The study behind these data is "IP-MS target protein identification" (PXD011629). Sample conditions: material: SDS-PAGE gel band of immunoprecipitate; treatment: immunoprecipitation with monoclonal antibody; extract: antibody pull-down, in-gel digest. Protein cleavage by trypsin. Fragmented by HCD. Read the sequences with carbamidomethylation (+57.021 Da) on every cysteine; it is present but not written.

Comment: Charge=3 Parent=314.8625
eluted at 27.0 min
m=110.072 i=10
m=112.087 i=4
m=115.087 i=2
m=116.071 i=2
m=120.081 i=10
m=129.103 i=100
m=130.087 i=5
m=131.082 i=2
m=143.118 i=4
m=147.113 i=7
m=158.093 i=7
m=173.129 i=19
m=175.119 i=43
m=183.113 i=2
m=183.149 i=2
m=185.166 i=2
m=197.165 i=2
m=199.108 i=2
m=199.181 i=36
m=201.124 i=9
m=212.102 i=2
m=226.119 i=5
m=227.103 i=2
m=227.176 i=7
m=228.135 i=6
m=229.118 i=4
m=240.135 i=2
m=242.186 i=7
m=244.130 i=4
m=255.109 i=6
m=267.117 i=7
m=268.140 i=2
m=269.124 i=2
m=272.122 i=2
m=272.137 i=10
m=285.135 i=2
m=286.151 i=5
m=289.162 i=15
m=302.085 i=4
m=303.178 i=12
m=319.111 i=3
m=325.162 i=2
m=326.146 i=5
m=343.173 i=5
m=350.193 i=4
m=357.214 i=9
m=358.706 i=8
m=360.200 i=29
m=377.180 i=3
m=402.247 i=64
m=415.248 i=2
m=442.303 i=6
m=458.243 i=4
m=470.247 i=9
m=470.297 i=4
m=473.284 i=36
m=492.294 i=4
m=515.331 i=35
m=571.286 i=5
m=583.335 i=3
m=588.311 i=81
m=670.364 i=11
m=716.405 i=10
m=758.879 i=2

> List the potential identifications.
ILKDIANR
Conf.: firm

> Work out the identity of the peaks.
[(112.087, "imm(R-NH3)"), (158.093, "y1-NH3"), (175.119, "y1"), (199.181, "a2"), (201.124, "internal-DI-CO"), (227.176, "b2"), (229.118, "internal-DI"), (242.186, "internal-LK"), (244.130, "internal-KD"), (272.137, "y2-NH3"), (289.162, "y2"), (343.173, "y3-NH3"), (350.193, "y6-NH3++"), (357.214, "internal-LKD"), (358.706, "y6++"), (360.200, "y3"), (415.248, "y7++"), (442.303, "a4"), (470.297, "b4"), (473.284, "y4"), (571.286, "y5-NH3"), (588.311, "y5"), (716.405, "y6")]

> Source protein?
Isoleucine--tRNA ligase, mitochondrial (IARS2, Q9NSE4, Homo sapiens), residues 131 to 138.